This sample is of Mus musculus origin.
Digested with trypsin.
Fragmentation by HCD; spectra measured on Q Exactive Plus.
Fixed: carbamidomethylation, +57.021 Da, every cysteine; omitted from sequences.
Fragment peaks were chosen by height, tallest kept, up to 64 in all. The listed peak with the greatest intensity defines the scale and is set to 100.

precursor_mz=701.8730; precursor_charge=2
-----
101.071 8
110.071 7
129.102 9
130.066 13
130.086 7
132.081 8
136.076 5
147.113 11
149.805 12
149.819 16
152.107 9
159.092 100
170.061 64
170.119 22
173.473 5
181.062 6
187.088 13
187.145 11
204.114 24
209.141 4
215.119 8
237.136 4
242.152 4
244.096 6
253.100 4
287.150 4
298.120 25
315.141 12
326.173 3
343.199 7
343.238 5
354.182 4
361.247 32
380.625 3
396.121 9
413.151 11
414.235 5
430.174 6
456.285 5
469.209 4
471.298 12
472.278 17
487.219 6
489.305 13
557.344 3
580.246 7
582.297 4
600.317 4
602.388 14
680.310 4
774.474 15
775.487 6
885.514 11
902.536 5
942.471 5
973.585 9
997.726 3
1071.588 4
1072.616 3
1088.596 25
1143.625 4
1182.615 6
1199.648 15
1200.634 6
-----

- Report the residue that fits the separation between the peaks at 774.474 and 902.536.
  The residue matching the gap of 128.062 is glutamine (Q), residue mass 128.059.

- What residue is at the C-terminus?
  Lysine, written K.

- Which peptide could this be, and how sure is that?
  WQDAQATLQK(hib)K
Chance of being right: 0.90

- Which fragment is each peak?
    101.071 immonium Q
  129.102 y1-H2O
  130.086 y1-NH3
  147.113 y1
  159.092 immonium W
  242.152 internal-LQ
  244.096 internal-QD
  287.150 a2
  298.120 b2-NH3
  315.141 b2
  343.199 internal-QK(hib)
  361.247 y2
  413.151 b3-NH3
  414.235 internal-QATL
  430.174 b3
  456.285 internal-LQK(hib)
  471.298 y3-H2O
  472.278 y3-NH3
  489.305 y3
  600.317 y10-NH3^2
  602.388 y4
  774.474 y6
  885.514 y7-NH3
  902.536 y7
  973.585 y8
  1088.596 y9

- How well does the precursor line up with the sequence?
  theoretical_mz=701.8699; error=+4.4 ppm.

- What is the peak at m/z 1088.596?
  At m/z 1088.596: y9, corresponding to the last 9 residues (DAQATLQKK), charge 1+.

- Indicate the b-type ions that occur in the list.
  b2 and b3.

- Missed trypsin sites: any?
  None were missed.